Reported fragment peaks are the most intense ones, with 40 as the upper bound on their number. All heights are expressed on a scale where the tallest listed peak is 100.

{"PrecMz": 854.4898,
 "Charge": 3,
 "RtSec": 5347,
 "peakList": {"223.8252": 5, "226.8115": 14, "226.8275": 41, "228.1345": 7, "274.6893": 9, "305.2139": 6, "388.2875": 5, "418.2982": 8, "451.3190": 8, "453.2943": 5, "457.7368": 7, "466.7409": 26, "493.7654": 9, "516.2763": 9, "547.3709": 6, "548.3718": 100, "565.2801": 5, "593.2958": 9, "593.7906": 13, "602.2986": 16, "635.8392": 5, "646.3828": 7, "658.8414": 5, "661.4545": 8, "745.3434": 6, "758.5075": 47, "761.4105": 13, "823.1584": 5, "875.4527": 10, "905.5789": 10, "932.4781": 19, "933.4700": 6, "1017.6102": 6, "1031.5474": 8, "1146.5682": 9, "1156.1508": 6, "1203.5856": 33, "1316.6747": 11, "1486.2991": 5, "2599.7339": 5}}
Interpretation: (+304.21)-LNNDNGVDGILVQFPLPK(+304.21)
Certainty: 0.99
PTMs: a TMTpro tag on the N-terminus and a TMTpro tag on K18
Molecular formula: C104[13C]14H191N25[15N]4O33
Mass error: -1.3 ppm
Intensity explained: 60%
Backbone bonds with an ion: 14 of 17
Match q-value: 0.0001
Measured neutral mass: 2560.448 Da
Matched peaks: {"228.1345": "internal-VQ", "274.6893": "y2++", "305.2139": "cleaved tag", "418.2982": "b1", "451.3190": "y1", "453.2943": "y5++", "548.3718": "y2", "646.3828": "b3", "661.4545": "y3", "758.5075": "y4", "761.4105": "b4", "875.4527": "b5", "905.5789": "y5", "932.4781": "b6", "1031.5474": "b7", "1146.5682": "b8", "1203.5856": "b9", "1316.6747": "b10"}

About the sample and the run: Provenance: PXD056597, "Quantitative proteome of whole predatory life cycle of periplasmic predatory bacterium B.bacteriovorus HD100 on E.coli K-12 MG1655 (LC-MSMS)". Sample organism: Bdellovibrio bacteriovorus HD100. Conditions of this sample: strain: HD100 and K-12 MG1655; material: cell pellet; genotype: wild type; medium: Ca/HEPES buffer. Proteins were subjected to digestion with trypsin. Spectrometer: Orbitrap Fusion Lumos.